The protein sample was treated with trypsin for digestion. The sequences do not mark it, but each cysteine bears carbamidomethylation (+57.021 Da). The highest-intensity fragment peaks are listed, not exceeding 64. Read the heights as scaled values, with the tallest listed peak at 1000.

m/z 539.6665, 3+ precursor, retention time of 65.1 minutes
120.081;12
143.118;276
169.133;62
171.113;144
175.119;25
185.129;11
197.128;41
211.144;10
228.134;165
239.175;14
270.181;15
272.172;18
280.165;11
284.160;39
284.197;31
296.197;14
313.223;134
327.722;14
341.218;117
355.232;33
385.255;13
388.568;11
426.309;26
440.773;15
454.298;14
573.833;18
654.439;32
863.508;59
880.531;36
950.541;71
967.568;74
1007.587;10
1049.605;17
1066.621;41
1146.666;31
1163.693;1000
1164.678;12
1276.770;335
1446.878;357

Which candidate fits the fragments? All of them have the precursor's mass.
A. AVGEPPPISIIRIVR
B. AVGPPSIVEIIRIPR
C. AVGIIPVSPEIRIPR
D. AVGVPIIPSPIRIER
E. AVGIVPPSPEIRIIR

Option C, AVGIIPVSPEIRIPR. Matched b and y fragment ions: 4 for A, 8 for B, 15 for C, 5 for D and 6 for E.

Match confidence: 99%
Labelled peaks:
a2	143.118
internal PV-CO	169.133
b2	171.113
y1	175.119
internal PV	197.128
internal IP	211.144
b3	228.134
internal VGI	270.181
y2	272.172
internal PVS	284.160
internal GII	284.197
a4	313.223
y5++	327.722
b4	341.218
y3	385.255
a5	426.309
y7++	440.773
b5	454.298
y10-NH3++	573.833
y5	654.439
y7-NH3	863.508
y7	880.531
y8-NH3	950.541
y8	967.568
y9-NH3	1049.605
y10-NH3	1146.666
y10	1163.693
y11	1276.770
y13	1446.878